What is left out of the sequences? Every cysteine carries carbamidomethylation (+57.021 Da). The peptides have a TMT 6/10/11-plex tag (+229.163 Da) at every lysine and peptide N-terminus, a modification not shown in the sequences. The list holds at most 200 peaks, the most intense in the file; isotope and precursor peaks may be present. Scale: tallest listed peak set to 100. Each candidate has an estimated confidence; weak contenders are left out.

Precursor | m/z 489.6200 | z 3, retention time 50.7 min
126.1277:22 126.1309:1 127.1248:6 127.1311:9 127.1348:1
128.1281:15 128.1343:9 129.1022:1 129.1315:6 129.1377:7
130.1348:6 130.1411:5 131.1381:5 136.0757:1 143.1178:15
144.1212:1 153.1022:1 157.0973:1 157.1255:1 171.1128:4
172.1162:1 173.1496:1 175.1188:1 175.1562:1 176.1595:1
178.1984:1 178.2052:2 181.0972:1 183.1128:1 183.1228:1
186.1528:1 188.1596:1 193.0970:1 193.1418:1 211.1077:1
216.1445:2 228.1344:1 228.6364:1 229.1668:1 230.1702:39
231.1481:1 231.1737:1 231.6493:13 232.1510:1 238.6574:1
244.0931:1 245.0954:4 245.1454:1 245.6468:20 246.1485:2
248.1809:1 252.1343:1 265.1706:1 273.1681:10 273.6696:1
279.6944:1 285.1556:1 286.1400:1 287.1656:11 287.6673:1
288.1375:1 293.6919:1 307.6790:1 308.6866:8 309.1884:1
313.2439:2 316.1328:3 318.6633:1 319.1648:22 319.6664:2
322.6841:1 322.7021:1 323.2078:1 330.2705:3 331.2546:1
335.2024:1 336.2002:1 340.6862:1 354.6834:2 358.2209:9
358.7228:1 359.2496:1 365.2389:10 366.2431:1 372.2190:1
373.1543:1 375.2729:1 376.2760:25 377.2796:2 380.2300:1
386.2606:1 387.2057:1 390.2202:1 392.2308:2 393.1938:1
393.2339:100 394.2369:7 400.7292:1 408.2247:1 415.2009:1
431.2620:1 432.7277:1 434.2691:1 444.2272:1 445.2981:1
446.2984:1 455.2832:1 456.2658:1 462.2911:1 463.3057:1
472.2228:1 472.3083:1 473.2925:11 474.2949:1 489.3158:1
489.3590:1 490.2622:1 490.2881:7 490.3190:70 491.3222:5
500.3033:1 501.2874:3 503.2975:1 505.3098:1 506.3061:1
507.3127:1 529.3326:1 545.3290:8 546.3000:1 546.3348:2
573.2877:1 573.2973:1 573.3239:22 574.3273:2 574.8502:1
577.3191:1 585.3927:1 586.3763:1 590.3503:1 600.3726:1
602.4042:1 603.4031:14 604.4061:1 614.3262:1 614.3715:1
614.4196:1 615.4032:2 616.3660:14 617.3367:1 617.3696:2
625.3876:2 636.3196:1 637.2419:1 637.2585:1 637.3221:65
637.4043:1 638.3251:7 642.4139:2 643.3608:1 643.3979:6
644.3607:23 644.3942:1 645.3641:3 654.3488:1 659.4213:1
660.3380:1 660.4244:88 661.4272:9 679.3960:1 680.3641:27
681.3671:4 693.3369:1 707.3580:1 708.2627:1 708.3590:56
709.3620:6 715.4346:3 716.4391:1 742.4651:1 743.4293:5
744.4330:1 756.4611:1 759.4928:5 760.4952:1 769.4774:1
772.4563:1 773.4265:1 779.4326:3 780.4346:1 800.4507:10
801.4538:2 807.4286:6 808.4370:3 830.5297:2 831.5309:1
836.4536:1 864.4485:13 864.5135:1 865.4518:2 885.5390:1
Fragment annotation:
376.28	y(1)
603.40	y(3)
660.42	y(4)
759.49	y(5)
830.53	y(6)
393.23	b(1)
637.32	b(3)
708.36	b(4)
807.43	b(5)
864.45	b(6)
359.25	y(1)-NH3
472.31	y(2)-H2O
473.29	y(2)-NH3
585.39	y(3)-H2O
586.38	y(3)-NH3
293.69	y(3)-NH3(2+)
642.41	y(4)-H2O
643.40	y(4)-NH3
742.47	y(5)-NH3
573.32	b(3)-CH4SO
644.36	b(4)-CH4SO
743.43	b(5)-CH4SO
800.45	b(6)-CH4SO
365.24	a(1)
462.29	a(2)
680.36	a(4)
779.43	a(5)
836.45	a(6)
129.10	VG-CO internal
143.12	AV-CO internal
157.10	VG internal
171.11	AV internal
228.13	LN internal
245.10	PM[Oxidation] internal
285.16	GLN internal
316.13	PM[Oxidation]A internal
415.20	PM[Oxidation]AV internal
472.22	PM[Oxidation]AVG internal
136.08	Y immonium
230.17	whole tag
126.13	reporter
126.13	reporter
127.12	reporter
127.13	reporter
127.13	reporter
128.13	reporter
128.13	reporter
129.13	reporter
129.14	reporter
130.13	reporter
130.14	reporter
131.14	reporter
144.12	AV-CO internal 13C
172.12	AV internal 13C
231.17	whole tag 13C
366.24	a(1) 13C
377.28	y(1) 13C
394.24	b(1) 13C
474.29	y(2)-NH3 13C
574.33	b(3)-CH4SO 13C
604.41	y(3) 13C
638.33	b(3) 13C
645.36	b(4)-CH4SO 13C
661.43	y(4) 13C
681.37	a(4) 13C
709.36	b(4) 13C
744.43	b(5)-CH4SO 13C
760.50	y(5) 13C
780.43	a(5) 13C
801.45	b(6)-CH4SO 13C
808.44	b(5) 13C
831.53	y(6) 13C
865.45	b(6) 13C
First choice: YPM[Oxidation]AVGLNK
Confidence: 0.99
Mods: oxidation on M3
Error: +0.9 ppm
Backbone bonds with an ion: 6 of 8
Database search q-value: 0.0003
Organism: Mus musculus
Residues whose order the peaks leave open: P2-M3, L7-N8

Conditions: The sample was sourced from Mus musculus. Conditions of this sample: run type: fraction series; material: liver; genotype: Hlcs floxed; time: 24 h fasted; tmt mix: eGFP-injected control and iCre-injected Hlcs liver knockout; fraction: 9. Digest: trypsin. The peptide ions were fragmented by HCD; the mass spectrometer was Orbitrap Fusion Lumos.